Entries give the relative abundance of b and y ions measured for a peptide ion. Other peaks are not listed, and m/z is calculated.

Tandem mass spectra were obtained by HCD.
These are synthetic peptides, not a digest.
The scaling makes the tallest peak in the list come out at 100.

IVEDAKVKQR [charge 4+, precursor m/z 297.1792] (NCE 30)
175.12 | 46 y1 / 213.16 | 5 b2 / 243.83 | 6 y6+++
265.67 | 12 y4++ / 303.18 | 41 y2 / 329.72 | 38 y5++
365.24 | 58 y6++ / 422.75 | 43 y7++ / 431.27 | 79 y3
487.27 | 33 y8++ / 530.34 | 100 y4 / 658.44 | 18 y5
729.47 | 12 y6

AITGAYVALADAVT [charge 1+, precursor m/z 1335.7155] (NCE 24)
414.23 | 6 b5 / 577.30 | 19 b6 / 589.32 | 4 y6
660.36 | 10 y7 / 676.37 | 57 b7 / 747.40 | 89 b8
759.42 | 6 y8 / 860.49 | 76 b9 / 922.49 | 2 y9
931.52 | 65 b10 / 1046.55 | 59 b11 / 1117.59 | 100 b12
1151.59 | 1 y12 / 1216.66 | 70 b13

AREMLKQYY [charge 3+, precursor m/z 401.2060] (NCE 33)
179.10 | 4 b3++ / 182.08 | 89 y1 / 228.15 | 17 b2
345.14 | 5 y2 / 357.19 | 68 b3 / 365.21 | 3 b6++
429.24 | 55 b7++ / 473.20 | 2 y3 / 488.23 | 69 b4
510.77 | 19 b8++ / 601.31 | 100 b5 / 729.41 | 93 b6
857.47 | 11 b7

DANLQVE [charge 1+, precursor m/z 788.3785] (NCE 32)
148.06 | 15 y1 / 187.07 | 29 b2 / 247.13 | 6 y2
301.11 | 100 b3 / 375.19 | 5 y3 / 414.20 | 55 b4
542.26 | 10 b5 / 641.33 | 7 b6

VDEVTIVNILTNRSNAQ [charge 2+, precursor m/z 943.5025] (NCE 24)
147.08 | 7 y1 / 215.10 | 9 b2 / 218.11 | 8 y2
332.16 | 7 y3 / 344.15 | 48 b3 / 419.19 | 9 y4
443.21 | 30 b4 / 544.26 | 30 b5 / 575.29 | 19 y5
657.35 | 52 b6 / 689.33 | 31 y6 / 722.40 | 3 y13++
734.41 | 5 b13++ / 756.41 | 31 b7 / 771.93 | 3 y14++
777.93 | 3 b14++ / 790.38 | 68 y7 / 834.95 | 9 b15++
836.45 | 2 y15++ / 870.46 | 55 b8 / 903.46 | 84 y8
983.54 | 42 b9 / 1016.55 | 25 y9 / 1096.62 | 15 b10
1130.59 | 100 y10 / 1197.67 | 6 b11 / 1229.66 | 94 y11
1311.72 | 2 b12 / 1342.74 | 29 y12 / 1443.79 | 40 y13
1467.82 | 16 b13 / 1542.86 | 3 y14 / 1554.85 | 9 b14
1668.89 | 5 b15 / 1739.93 | 4 b16

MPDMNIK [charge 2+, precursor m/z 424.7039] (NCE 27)
147.11 | 5 y1 / 229.10 | 2 b2 / 260.20 | 2 y2
344.13 | 3 b3 / 359.18 | 92 y6++ / 374.24 | 4 y3
505.28 | 14 y4 / 620.31 | 27 y5 / 717.36 | 100 y6

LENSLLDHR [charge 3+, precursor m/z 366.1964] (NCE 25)
156.59 | 5 y2++ / 175.12 | 14 y1 / 214.11 | 4 y3++
243.13 | 22 b2 / 270.65 | 9 y4++ / 312.18 | 100 y2
327.19 | 9 y5++ / 357.18 | 4 b3 / 370.71 | 20 y6++
427.20 | 52 y3 / 427.73 | 36 y7++ / 444.21 | 10 b4
492.25 | 32 y8++ / 540.29 | 68 y4 / 557.29 | 2 b5
653.37 | 25 y5 / 740.40 | 19 y6 / 854.45 | 1 y7

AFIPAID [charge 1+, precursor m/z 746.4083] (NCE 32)
219.11 | 25 b2 / 247.13 | 30 y2 / 318.17 | 4 y3
332.20 | 9 b3 / 415.22 | 100 y4 / 429.25 | 4 b4
500.29 | 9 b5 / 528.30 | 5 y5

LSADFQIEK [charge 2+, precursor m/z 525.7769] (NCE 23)
147.11 | 5 y1 / 201.12 | 46 b2 / 272.16 | 2 b3
276.16 | 6 y2 / 387.19 | 5 b4 / 389.24 | 4 y3
425.72 | 5 y7++ / 469.23 | 5 y8++ / 534.26 | 1 b5
662.31 | 3 b6 / 664.37 | 15 y5 / 775.40 | 2 b7
779.39 | 26 y6 / 850.43 | 100 y7 / 904.44 | 2 b8
937.46 | 77 y8

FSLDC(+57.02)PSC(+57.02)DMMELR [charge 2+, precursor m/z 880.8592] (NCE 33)
175.12 | 11 y1 / 235.11 | 19 b2 / 288.20 | 13 y2
348.19 | 1 b3 / 417.25 | 5 y3 / 463.22 | 13 b4
548.29 | 5 y4 / 569.74 | 16 y9++ / 623.25 | 2 b5
649.75 | 12 y10++ / 679.33 | 17 y5 / 794.35 | 8 y6
954.38 | 8 y7 / 1041.42 | 13 y8 / 1138.47 | 100 y9
1298.50 | 23 y10 / 1413.53 | 20 y11 / 1526.61 | 3 y12

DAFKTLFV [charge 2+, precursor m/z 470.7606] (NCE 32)
118.09 | 100 y1 / 187.07 | 40 b2 / 265.15 | 61 y2
334.14 | 14 b3 / 462.23 | 14 b4 / 563.28 | 30 b5
607.38 | 27 y5 / 676.37 | 46 b6 / 754.45 | 23 y6
823.43 | 8 b7

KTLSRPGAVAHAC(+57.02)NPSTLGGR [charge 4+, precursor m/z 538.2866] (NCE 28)
175.12 | 1 y1 / 230.15 | 3 b2 / 289.16 | 13 y3
344.19 | 21 y7++ / 373.55 | 9 b11+++ / 397.23 | 3 b12+++
401.21 | 4 y8++ / 402.25 | 13 y4 / 450.58 | 14 b13+++
481.23 | 3 y9++ / 488.59 | 30 b14+++ / 491.30 | 5 b10++
503.29 | 26 y5 / 516.75 | 1 y10++ / 520.94 | 4 b15+++
522.26 | 1 y16+++ / 549.95 | 7 b16+++ / 559.83 | 14 b11++
585.28 | 3 y11++ / 590.33 | 16 y6 / 595.34 | 11 b12++
603.30 | 5 y18+++ / 641.00 | 34 y19+++ / 674.68 | 100 y20+++
675.36 | 64 b13++ / 687.38 | 57 y7 / 732.38 | 22 b14++
782.89 | 3 y16++ / 801.42 | 16 y8 / 874.95 | 1 b17++
961.45 | 7 y9 / 981.58 | 3 b10 / 1032.49 | 4 y10

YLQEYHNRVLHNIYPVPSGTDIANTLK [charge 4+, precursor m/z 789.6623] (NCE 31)
147.11 | 7 y1 / 260.20 | 4 y2 / 277.15 | 6 b2
361.24 | 2 y3 / 405.21 | 2 b3 / 438.25 | 1 y8++
475.29 | 7 y4 / 523.26 | 32 b12+++ / 534.26 | 1 b4
546.32 | 19 y5 / 558.80 | 80 y11++ / 560.96 | 33 b13+++
615.31 | 16 b14+++ / 647.66 | 6 b15+++ / 658.84 | 4 b10++
659.41 | 14 y6 / 727.37 | 17 b11++ / 774.44 | 16 y7
784.39 | 93 b12++ / 840.93 | 83 b13++ / 875.48 | 8 y8
922.47 | 100 b14++ / 932.50 | 20 y9 / 970.99 | 14 b15++
1019.54 | 31 y10 / 1020.53 | 61 b16++ / 1116.59 | 68 y11
1312.71 | 4 y13 / 1316.67 | 8 b10

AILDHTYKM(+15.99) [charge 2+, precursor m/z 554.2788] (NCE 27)
166.05 | 78 y1 / 185.13 | 62 b2 / 294.15 | 20 y2
298.21 | 9 b3 / 348.16 | 16 y5++ / 405.68 | 15 y6++
413.24 | 6 b4 / 457.21 | 15 y3 / 462.22 | 100 y7++
471.76 | 5 b8++ / 518.76 | 23 y8++ / 550.30 | 14 b5
558.26 | 22 y4 / 651.35 | 20 b6 / 695.32 | 32 y5
810.35 | 40 y6 / 814.41 | 19 b7 / 923.43 | 65 y7
942.50 | 28 b8